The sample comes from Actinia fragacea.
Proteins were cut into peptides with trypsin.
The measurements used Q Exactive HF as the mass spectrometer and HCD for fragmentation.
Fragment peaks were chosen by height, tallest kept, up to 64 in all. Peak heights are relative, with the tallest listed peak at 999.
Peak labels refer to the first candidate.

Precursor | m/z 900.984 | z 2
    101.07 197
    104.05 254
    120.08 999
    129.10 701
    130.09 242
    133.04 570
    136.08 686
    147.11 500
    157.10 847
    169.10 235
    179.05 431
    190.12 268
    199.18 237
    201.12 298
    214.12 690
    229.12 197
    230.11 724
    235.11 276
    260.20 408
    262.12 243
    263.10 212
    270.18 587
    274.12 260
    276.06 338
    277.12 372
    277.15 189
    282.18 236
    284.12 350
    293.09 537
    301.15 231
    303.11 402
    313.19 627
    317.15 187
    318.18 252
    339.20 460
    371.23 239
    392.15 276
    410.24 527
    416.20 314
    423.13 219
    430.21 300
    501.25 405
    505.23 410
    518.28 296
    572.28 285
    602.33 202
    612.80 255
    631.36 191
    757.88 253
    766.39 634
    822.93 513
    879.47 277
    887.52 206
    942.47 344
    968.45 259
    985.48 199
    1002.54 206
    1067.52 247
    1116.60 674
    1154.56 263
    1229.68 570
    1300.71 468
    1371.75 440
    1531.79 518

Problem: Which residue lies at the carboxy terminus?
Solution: K (lysine).

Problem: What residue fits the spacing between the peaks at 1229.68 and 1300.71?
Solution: The residue matching the gap of 71.03 is alanine (A), residue mass 71.04.

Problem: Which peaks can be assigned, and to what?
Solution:
147.11  y1 +K
260.20  y2 +I
518.28  y4 +EE
631.36  y5 +I
887.52  y7 +QK
1002.54  y8 +D
1116.60  y9 +N
1229.68  y10 +L
1300.71  y11 +A
1371.75  y12 +A
1531.79  y13 +C(+57.02)
766.39  y13 2+
822.93  y14 2+ +I
157.10  b1 +(+43.01)-I
270.18  b2 +I
430.21  b3 +C(+57.02)
501.25  b4 +A
572.28  b5 +A
130.09  y1-NH3
371.23  y3-H2O
757.88  y13-NH3 2+
129.10  a1
303.11  internal-C(+57.02)AA
416.20  internal-IC(+57.02)AA
101.07  Imm-Q
133.04  Imm-C(cam)

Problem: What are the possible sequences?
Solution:
1. (+43.01)-IIC(+57.02)AALNDQKIEEIK	probable, 90%

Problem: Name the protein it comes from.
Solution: Methyltransferase-like protein 27 (LOC116301139, A0A6P8IHB2, Actinia tenebrosa), residues 113 to 127.

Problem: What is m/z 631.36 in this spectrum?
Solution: The ion observed at m/z 631.36 is y5. It represents the last 5 residues (IEEIK), charge 1+.